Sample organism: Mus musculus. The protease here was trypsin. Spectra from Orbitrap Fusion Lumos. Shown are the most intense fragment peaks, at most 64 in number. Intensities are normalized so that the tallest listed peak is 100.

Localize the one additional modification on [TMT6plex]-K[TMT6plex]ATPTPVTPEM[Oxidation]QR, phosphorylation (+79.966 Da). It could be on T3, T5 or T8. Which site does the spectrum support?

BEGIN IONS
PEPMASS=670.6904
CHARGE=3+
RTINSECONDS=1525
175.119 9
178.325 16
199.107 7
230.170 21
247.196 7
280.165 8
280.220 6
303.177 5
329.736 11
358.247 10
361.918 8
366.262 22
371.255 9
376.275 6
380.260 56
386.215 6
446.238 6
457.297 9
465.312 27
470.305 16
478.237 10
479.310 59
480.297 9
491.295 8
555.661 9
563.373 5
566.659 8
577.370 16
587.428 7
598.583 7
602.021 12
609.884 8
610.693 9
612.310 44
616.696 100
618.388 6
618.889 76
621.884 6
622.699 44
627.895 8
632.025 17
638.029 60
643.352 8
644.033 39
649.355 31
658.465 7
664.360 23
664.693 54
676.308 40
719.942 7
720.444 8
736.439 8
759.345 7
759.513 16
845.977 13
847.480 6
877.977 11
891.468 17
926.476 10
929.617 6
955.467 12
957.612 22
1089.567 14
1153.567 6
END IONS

T8 accounts for b5^2 at 479.310, b7^2 at 577.370 and b5 at 957.612, which T5 cannot do. T8 accounts for b3^2 at 380.260, b5^2 at 479.310 and b5 at 957.612, which T3 cannot do. The modification resides on T8; written in full, [TMT6plex]-K[TMT6plex]ATPTPVT[Phospho]PEM[Oxidation]QR.

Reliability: confident, 98%
Ion assignments: 175.119 y1, 303.177 y2, 676.308 y5, 587.428 b1, 658.465 b2, 329.736 b2^2, 759.513 b3, 380.260 b3^2, 957.612 b5, 479.310 b5^2, 577.370 b7^2, 386.215 y3-CH4SO, 612.310 y5-CH4SO, 759.345 y6-H3PO4, 955.467 y8-H3PO4, 478.237 y8-H3PO4^2, 1153.567 y10-H3PO4, 371.255 b3-H2O^2, 470.305 b5-H2O^2, 618.889 b8-H3PO4^2, 929.617 a5, 638.029 precursor-H3PO4^3, 649.355 precursor-CH4SO^3, 199.107 int. TP, 230.170 cleaved tag